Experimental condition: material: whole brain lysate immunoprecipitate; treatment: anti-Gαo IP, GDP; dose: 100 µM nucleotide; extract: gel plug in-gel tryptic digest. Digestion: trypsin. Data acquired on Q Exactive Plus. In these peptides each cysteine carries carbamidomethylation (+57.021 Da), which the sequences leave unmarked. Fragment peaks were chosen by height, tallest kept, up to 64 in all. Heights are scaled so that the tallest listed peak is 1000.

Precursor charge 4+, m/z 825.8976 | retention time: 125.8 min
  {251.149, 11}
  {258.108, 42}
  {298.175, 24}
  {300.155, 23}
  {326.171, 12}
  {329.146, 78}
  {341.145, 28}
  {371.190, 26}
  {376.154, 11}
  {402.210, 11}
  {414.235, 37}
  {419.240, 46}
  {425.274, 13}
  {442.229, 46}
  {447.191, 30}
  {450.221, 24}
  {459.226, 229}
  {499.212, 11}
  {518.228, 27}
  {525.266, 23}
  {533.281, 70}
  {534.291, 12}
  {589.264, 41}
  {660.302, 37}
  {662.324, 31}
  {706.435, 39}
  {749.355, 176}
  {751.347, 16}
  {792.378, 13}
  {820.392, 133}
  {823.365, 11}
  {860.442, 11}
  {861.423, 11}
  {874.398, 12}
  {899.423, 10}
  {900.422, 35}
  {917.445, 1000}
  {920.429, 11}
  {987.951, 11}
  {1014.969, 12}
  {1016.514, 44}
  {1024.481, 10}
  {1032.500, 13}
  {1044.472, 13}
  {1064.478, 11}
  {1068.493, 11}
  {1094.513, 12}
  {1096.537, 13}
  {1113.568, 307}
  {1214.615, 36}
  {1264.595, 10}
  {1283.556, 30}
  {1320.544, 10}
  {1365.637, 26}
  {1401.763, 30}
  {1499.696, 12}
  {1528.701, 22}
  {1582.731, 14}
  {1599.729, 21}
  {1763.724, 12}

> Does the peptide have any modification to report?
Yes, this peptide has oxidation on M6.

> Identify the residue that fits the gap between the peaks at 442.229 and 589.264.
Peak-to-peak difference 147.035; matches methionine (M) with oxidation, residue mass 147.035.

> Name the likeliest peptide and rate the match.
AAADLM[Oxidation]AYCEAHAKEDPLLTPVPASENPFR
Reliability: very high, 98%

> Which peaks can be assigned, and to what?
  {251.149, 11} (none)
  {258.108, 42} (int(AAD))
  {298.175, 24} (int(TPV))
  {300.155, 23} (int(ADL))
  {326.171, 12} (int(DPL))
  {329.146, 78} (b4)
  {341.145, 28} (int(ENP))
  {371.190, 26} (int(AADL))
  {376.154, 11} (int(DLM[Oxidation]))
  {402.210, 11} (y3-NH3)
  {414.235, 37} (a5)
  {419.240, 46} (y3)
  {425.274, 13} (int(PLLT))
  {442.229, 46} (b5)
  {447.191, 30} (int(ADLM[Oxidation]))
  {450.221, 24} (y8-H2O^2)
  {459.226, 229} (y8^2)
  {499.212, 11} (int(PASEN))
  {518.228, 27} (none)
  {525.266, 23} (b6-CH4SO)
  {533.281, 70} (y4)
  {534.291, 12} (none)
  {589.264, 41} (b6)
  {660.302, 37} (b7)
  {662.324, 31} (y5)
  {706.435, 39} (none)
  {749.355, 176} (y6)
  {751.347, 16} (none)
  {792.378, 13} (none)
  {820.392, 133} (y7)
  {823.365, 11} (b8)
  {860.442, 11} (none)
  {861.423, 11} (none)
  {874.398, 12} (none)
  {899.423, 10} (none)
  {900.422, 35} (y8-NH3)
  {917.445, 1000} (y8)
  {920.429, 11} (none)
  {987.951, 11} (none)
  {1014.969, 12} (none)
  {1016.514, 44} (y9)
  {1024.481, 10} (none)
  {1032.500, 13} (none)
  {1044.472, 13} (none)
  {1064.478, 11} (none)
  {1068.493, 11} (none)
  {1094.513, 12} (b20^2)
  {1096.537, 13} (y10-NH3)
  {1113.568, 307} (y10)
  {1214.615, 36} (y11)
  {1264.595, 10} (none)
  {1283.556, 30} (none)
  {1320.544, 10} (b12)
  {1365.637, 26} (none)
  {1401.763, 30} (none)
  {1499.696, 12} (none)
  {1528.701, 22} (none)
  {1582.731, 14} (none)
  {1599.729, 21} (none)
  {1763.724, 12} (b16)